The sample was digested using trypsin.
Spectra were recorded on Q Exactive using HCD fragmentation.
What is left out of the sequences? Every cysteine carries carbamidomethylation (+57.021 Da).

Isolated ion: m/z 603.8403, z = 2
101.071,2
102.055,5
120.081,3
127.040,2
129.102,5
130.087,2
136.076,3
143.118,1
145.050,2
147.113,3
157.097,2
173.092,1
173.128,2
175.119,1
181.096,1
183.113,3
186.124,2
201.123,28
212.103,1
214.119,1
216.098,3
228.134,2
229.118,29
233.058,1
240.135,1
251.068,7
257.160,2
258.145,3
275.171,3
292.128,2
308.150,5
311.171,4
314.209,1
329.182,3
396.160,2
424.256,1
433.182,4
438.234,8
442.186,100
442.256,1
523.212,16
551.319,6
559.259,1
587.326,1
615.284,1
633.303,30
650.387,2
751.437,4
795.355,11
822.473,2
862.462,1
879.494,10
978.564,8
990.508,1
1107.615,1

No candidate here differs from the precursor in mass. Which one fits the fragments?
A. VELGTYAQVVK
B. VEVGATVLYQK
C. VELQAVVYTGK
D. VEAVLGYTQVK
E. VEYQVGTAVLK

The peptide is VEVGATVLYQK (B). For the b and y ions, the match counts are 4 for A, 10 for B, 4 for C, 4 for D and 4 for E.

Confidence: 99%
Interpreted peaks:
101.071 → imm Q
102.055 → imm E
129.102 → y1-H2O
130.087 → y1-NH3
136.076 → imm Y
147.113 → y1
201.123 → a2
228.134 → int VGA
229.118 → b2
257.160 → y2-H2O
258.145 → y2-NH3
275.171 → y2
314.209 → int TVL
329.182 → int VGAT
438.234 → y3
551.319 → y4
650.387 → y5
751.437 → y6
822.473 → y7
862.462 → y8-NH3
879.494 → y8
978.564 → y9